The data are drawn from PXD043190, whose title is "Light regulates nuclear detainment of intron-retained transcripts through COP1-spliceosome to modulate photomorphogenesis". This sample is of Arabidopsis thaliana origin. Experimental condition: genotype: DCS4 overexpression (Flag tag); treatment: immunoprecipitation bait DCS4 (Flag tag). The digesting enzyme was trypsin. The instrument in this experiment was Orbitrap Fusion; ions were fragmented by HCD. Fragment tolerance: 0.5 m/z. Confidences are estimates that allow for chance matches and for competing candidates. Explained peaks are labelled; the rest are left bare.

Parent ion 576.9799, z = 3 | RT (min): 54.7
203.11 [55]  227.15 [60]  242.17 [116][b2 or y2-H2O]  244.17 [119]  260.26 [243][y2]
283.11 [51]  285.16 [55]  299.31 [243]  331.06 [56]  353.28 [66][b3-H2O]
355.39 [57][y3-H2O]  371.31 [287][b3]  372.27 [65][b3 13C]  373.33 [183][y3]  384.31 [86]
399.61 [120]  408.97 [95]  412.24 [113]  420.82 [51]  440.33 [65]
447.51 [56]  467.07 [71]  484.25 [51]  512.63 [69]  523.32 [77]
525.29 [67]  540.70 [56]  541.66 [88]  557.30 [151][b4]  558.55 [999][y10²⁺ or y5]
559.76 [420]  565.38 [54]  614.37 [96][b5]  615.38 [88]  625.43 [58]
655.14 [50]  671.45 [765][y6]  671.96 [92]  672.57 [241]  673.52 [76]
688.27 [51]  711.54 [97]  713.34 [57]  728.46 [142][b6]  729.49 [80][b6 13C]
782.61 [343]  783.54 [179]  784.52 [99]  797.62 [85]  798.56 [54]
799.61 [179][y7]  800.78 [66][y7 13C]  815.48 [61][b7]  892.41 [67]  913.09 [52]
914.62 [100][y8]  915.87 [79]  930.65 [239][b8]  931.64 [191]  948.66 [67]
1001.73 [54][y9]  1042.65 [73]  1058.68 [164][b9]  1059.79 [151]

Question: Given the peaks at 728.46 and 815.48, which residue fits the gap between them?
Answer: The residue mass of serine (S) is 87.03, which matches the gap of 87.02.

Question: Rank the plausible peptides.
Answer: KLEWGNSDQLGQILK, 99%

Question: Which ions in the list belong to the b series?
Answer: b3, b4, b5, b6, b7, b8 and b9.

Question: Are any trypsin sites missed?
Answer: The count is 1, after K1.